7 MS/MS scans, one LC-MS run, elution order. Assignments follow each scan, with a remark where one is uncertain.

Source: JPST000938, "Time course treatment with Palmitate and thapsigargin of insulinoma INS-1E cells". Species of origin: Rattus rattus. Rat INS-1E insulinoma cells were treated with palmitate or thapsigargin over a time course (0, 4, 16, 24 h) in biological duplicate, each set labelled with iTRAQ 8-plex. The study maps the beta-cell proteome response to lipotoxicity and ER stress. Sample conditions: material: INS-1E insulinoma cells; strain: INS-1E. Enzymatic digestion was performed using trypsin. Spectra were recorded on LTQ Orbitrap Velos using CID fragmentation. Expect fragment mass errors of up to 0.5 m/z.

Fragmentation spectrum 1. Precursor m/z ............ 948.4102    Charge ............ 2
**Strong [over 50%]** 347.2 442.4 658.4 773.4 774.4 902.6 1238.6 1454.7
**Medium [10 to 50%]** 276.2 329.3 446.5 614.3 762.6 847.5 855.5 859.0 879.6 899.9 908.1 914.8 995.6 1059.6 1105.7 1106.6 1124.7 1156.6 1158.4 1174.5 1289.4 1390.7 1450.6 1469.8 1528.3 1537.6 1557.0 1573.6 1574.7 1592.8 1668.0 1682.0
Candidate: [iTRAQ8plex]-HTDDEM[Oxidation]TGY[Phospho]VATR
Est. probability: 95%
Matched intensity: 45% | Observed mass: 1894.806 Da | Stretches of unproven order: T2-D3, T7-Y9, T12-R13
Explained peaks: y2 = 276.2, y3-H2O = 329.3, y3 = 347.2, b1 = 442.4, y4 = 446.5, b3 = 658.4, b4 = 773.4, y7 = 847.5, b5 = 902.6, y9-NH3 = 1106.6, y10 = 1238.6, b9 = 1450.6, y12 = 1454.7

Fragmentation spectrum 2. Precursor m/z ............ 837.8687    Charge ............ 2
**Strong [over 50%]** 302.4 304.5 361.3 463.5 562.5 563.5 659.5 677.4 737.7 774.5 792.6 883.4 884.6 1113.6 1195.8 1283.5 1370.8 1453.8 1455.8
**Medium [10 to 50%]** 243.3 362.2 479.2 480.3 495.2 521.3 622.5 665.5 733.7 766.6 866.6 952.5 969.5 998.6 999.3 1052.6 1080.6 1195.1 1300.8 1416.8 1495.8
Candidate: [iTRAQ8plex]-SAVDDC[Carbamidomethyl]QDSW[Dioxidation]R
Est. probability: 85%
Matched intensity: 38% | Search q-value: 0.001 | Observed mass: 1673.723 Da | Stretches of unproven order: S9-R11
Explained peaks: b2 = 463.5, y3 = 480.3, b3 = 562.5, b4-H2O = 659.5, b4 = 677.4, b5 = 792.6, y6 = 883.4, b6 = 952.5, y7 = 998.6, b7 = 1080.6, y8 = 1113.6, b8 = 1195.8, y10 = 1283.5

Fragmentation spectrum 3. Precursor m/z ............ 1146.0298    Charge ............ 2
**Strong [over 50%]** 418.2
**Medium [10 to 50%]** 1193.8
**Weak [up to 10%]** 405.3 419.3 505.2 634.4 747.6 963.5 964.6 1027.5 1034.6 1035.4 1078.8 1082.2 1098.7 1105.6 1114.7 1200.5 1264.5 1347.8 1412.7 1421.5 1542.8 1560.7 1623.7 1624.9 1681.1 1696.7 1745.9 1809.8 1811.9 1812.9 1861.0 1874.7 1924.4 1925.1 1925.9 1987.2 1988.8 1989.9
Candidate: [iTRAQ8plex]-LSVM[Dioxidation]EMAPSEM[Oxidation]VTDDQR
Est. probability: 20%
Close rivals: [iTRAQ8plex]-LSVMEM[Dioxidation]APSEM[Oxidation]VTDDQR (prob. 15%)
Observed mass: 2290.045 Da
Explained peaks (top candidate): y3 = 418.2, y3 M+1 = 419.3, y5 = 634.4, b6 = 1027.5, b7 = 1098.7, y11 = 1264.5, b15 = 1988.8, b15 M+1 = 1989.9

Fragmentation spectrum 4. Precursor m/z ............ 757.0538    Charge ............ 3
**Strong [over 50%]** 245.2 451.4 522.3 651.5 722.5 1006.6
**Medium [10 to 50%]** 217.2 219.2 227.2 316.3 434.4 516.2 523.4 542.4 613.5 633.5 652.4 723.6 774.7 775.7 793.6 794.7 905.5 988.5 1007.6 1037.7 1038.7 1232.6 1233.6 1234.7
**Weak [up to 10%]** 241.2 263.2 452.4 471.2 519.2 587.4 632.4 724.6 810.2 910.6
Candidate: [iTRAQ8plex]-ETDGSET[Dehydrated]PEPFAAEAK[iTRAQ8plex]
Est. probability: 25%
Close rivals: [iTRAQ8plex]-ET[Dehydrated]DGSETPEPFAAEAK[iTRAQ8plex] (prob. 20%); [iTRAQ8plex]-ETDGSE[Dehydrated]TPEPFAAEAK[iTRAQ8plex] (prob. 15%); [iTRAQ8plex]-ETDGS[Dehydrated]ETPEPFAAEAK[iTRAQ8plex] (prob. 15%)
Observed mass: 2268.140 Da
Explained peaks (top candidate): b1 = 434.4, y1 = 451.4, y1 M+1 = 452.4, y2 = 522.3, y2 M+1 = 523.4, y9++ or b3-H2O = 632.4, y3-H2O = 633.5, y3 = 651.5, y3 M+1 = 652.4, y4 = 722.5, y4 M+1 = 723.6, b12++ = 774.7, y5 = 793.6, y5 M+1 = 794.7, b13++ = 810.2, b6-H2O = 905.5, b7-H2O = 988.5, b7 = 1006.6, b7 M+1 = 1007.6, y7 = 1037.7, y7 M+1 = 1038.7, b9 = 1232.6, b9 M+1 = 1233.6

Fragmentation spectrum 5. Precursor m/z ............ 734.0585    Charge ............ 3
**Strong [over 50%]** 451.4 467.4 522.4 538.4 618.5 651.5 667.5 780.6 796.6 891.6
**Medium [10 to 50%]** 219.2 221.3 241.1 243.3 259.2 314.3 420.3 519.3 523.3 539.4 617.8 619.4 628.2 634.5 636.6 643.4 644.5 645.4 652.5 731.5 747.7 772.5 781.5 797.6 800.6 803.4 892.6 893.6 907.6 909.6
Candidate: [iTRAQ8plex]-DVVIC[Carbamidomethyl]P[Oxidation]DTSLEEAK[iTRAQ8plex]
Est. probability: 65%
Observed mass: 2199.154 Da
Explained peaks: b1 = 420.3, y1 = 451.4, b2 = 519.3, y2 = 522.4, y2 M+1 = 523.3, b3 = 618.5, b3 M+1 = 619.4, y3-NH3 = 634.5, b9-H2O++ = 645.4, y3 = 651.5, y3 M+1 = 652.5, b4 = 731.5, y4 = 780.6, y4 M+1 = 781.5, b5 = 891.6, b5 M+1 = 892.6

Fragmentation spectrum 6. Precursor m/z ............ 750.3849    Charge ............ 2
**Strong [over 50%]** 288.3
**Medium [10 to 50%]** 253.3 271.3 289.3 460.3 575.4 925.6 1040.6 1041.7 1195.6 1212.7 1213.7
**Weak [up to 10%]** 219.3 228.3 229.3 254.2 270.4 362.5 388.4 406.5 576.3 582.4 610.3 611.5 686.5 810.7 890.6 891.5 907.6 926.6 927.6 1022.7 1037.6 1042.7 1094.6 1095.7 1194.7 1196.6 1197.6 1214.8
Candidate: [iTRAQ8plex]-TGFSLDN[Deamidated]GDLR
Est. probability: 99%
Matched intensity: 81% | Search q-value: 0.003 | Observed mass: 1498.755 Da | Stretches of unproven order: S4-L5, G8-D9, L10-R11
Explained peaks: y2-H2O = 270.4, y2-NH3 = 271.3, y2 = 288.3, b1 = 406.5, y4 = 460.3, y5 = 575.4, y5 M+1 = 576.3, a3 = 582.4, b3 = 610.3, b3 M+1 = 611.5, b5 = 810.7, y8 = 890.6, y8 M+1 = 891.5, b6-H2O = 907.6, b6 = 925.6, b6 M+1 = 926.6, b7-H2O = 1022.7, y9 = 1037.6, b7 = 1040.6, b7 M+1 = 1041.7, y10 = 1094.6, y10 M+1 = 1095.7, b9-H2O = 1194.7, b9-NH3 = 1195.6, b9-NH3 M+1 = 1196.6, b9 = 1212.7, b9 M+1 = 1213.7

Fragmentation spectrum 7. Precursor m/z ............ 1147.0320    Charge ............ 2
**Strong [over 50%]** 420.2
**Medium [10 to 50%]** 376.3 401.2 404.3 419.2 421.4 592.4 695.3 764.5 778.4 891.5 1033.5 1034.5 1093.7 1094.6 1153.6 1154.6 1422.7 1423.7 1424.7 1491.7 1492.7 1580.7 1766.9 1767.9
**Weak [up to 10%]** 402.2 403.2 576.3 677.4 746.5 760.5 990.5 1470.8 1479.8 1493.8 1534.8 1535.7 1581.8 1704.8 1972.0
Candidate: [iTRAQ8plex]-DSSTC[Carbamidomethyl]P[Oxidation]GDYVLSVSENSR
Est. probability: 40%
Observed mass: 2292.049 Da
Explained peaks: y3 = 376.3, b1 = 420.2, b1 M+1 = 421.4, b3-H2O = 576.3, y5 = 592.4, b4-H2O = 677.4, b4 = 695.3, y7 = 778.4, y8 = 891.5, y9 = 990.5, y10 = 1153.6, y10 M+1 = 1154.6, y14-H2O = 1580.7